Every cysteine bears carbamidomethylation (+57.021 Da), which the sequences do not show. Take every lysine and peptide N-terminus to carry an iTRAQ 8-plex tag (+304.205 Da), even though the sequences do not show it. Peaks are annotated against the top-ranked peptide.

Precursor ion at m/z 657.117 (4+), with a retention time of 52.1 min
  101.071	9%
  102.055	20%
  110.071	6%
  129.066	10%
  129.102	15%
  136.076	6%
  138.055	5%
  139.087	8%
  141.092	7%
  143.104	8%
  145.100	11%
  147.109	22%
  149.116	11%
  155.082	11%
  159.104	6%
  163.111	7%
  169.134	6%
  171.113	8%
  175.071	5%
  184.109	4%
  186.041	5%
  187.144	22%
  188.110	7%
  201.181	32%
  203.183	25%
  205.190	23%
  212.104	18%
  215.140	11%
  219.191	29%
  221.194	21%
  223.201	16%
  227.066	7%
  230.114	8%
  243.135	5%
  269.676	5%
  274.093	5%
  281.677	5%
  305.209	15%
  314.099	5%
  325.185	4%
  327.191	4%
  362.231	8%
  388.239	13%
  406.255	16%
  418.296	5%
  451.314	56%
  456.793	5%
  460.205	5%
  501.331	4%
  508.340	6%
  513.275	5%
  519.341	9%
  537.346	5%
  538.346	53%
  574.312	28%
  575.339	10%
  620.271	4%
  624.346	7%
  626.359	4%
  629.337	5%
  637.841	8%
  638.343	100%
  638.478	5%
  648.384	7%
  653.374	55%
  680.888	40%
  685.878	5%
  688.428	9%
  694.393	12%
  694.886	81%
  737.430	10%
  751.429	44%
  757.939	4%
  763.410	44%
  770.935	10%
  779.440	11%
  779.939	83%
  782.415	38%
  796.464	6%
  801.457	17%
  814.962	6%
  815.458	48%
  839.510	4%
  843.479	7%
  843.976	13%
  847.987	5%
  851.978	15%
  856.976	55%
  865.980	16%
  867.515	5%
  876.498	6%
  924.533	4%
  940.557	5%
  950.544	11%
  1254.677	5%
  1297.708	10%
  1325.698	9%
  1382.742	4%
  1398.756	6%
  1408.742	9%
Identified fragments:
101.07  imm(Q)
102.06  imm(E)
129.07  int. GA
171.11  int. LG
187.14  int. TI-CO
212.10  int. GAT-H2O
215.14  int. TI
230.11  int. GAT
269.68  y2^2
305.21  cleaved tag
327.19  y3^2
406.26  b1
451.31  y1
501.33  b2-H2O
513.28  int. LRDQ
519.34  b2
538.35  y2
574.31  b7^2
629.34  b8-H2O^2
638.34  b8^2
648.38  b3
653.37  y3
685.88  b9-H2O^2
694.89  b9^2
751.43  b10^2
763.41  b4
770.94  b11-H2O^2
779.94  b11^2
782.42  y4
815.46  b12^2
856.98  b13-H2O^2
865.98  b13^2
876.50  b5
Call: TIEDLRDQILGATIEN(deam)SK - 99%
Monoisotopic mass: 2624.4482 Da
Intensity explained: 58%
Bonds covered: 16 of 17
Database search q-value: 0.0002
Protein: Keratin, type I cytoskeletal 19 (KRT19, A0A452FYB3)
Protein positions: 132-149
Precursor neutral mass: 2624.439 Da

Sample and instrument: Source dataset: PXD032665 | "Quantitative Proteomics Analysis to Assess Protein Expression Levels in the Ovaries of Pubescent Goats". Species sampled: Capra hircus. The sample: strain: Anhui white goat; material: ovary; itraq mix: prepubertal and pubertal ovaries. Digestion enzyme: trypsin. Source instrument: Q Exactive HF.